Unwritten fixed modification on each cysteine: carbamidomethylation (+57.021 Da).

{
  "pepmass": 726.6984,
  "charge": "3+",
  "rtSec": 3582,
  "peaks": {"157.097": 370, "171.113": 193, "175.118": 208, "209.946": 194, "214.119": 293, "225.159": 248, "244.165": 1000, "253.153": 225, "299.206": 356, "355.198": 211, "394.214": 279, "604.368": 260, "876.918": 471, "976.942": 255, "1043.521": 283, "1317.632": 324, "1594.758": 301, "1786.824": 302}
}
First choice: VGVGLGTNYEQW(diox)LKDNQPK (doubtful)
Observed mass: 2177.073 Da
Peak identities:
244.165  y2
1317.632  y10
1594.758  y12
876.918  y14^2
157.097  b2
355.198  y3-NH3
1043.521  y8-NH3
171.113  internal GL
214.119  internal GVG

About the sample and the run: The enzyme used for digestion was trypsin. Which instrument and fragmentation? Q Exactive and HCD.